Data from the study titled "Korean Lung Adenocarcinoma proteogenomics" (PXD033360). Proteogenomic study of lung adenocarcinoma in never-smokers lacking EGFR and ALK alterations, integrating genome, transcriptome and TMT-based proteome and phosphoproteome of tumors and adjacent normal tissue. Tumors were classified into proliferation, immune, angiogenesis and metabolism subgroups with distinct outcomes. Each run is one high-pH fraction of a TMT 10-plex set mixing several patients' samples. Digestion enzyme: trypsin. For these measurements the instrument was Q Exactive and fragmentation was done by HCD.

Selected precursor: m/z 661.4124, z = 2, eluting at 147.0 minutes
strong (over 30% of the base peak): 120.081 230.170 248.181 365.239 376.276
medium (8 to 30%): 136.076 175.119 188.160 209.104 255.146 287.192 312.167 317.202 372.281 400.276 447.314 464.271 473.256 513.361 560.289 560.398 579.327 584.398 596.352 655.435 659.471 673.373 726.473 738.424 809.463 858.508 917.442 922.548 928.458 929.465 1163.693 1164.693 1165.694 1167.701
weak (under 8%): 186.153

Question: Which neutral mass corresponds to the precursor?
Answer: The neutral mass is 1320.810 Da, from (m/z − 1.00728) × 2.

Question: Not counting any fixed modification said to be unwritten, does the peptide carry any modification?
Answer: Yes. Modification list: a TMT 6/10/11-plex tag on the N-terminus.

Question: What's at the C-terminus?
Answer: Arginine, written R.

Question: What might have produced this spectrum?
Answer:
1. [+229.1629]-GLLAAAPGLGPR	0.99

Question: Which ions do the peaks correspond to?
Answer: y1 at 175.12; y6 at 596.35; y8 at 738.42; y9 at 809.46; y10 at 922.55; b1 at 287.19; b2 at 400.28; b3 at 513.36; b4 at 584.40; b5 at 655.44; b6 at 726.47; y2-NH3 at 255.15; y3-NH3 at 312.17; y6-NH3 at 579.33; a2 at 372.28; intact tag at 230.17

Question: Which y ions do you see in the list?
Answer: y1, y6, y8, y9 and y10.

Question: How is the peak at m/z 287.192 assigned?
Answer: Assignment for m/z 287.192: b1, i.e. the first residue (G), charge 1+.